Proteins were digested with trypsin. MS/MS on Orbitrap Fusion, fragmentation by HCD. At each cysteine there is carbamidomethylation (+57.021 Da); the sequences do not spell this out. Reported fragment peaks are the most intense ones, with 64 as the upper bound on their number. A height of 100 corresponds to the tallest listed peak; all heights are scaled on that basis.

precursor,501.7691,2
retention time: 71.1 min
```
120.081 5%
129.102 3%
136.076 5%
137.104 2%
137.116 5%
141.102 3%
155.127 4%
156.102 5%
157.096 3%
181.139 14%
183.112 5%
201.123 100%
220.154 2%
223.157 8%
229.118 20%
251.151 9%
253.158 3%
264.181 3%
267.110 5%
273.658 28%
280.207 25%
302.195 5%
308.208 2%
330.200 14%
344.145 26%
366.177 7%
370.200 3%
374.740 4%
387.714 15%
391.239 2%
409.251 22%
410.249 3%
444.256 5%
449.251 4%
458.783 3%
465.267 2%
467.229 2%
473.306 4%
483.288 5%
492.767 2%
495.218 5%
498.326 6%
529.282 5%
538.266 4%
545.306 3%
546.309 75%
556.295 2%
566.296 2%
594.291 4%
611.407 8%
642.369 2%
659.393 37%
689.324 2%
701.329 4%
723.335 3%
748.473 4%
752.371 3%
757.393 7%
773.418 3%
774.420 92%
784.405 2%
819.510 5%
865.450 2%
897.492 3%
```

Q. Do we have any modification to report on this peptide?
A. The answer is yes: a heavy SILAC label on R8.

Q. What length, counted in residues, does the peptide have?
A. Number of residues: 8.

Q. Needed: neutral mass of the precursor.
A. It is 1001.524 Da, since (m/z − 1.00728) × 2 gives that value.

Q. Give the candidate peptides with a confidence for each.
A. DIDIHEVR[+6.0201] (99%)

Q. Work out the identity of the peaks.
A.
  181.139 y1
  201.123 a2
  223.157 int. IH-28
  229.118 b2
  251.151 int. IH
  267.110 int. HE
  273.658 y4^2
  280.207 y2
  330.200 y5^2
  344.145 b3
  366.177 int. DIH
  387.714 y6^2
  391.239 y3-18
  409.251 y3
  444.256 y7^2
  492.767 precursor-18^2
  495.218 int. DIHE
  529.282 y4-17
  546.309 y4
  566.296 a5
  594.291 b5
  642.369 y5-17
  659.393 y5
  723.335 b6
  757.393 y6-17
  774.420 y6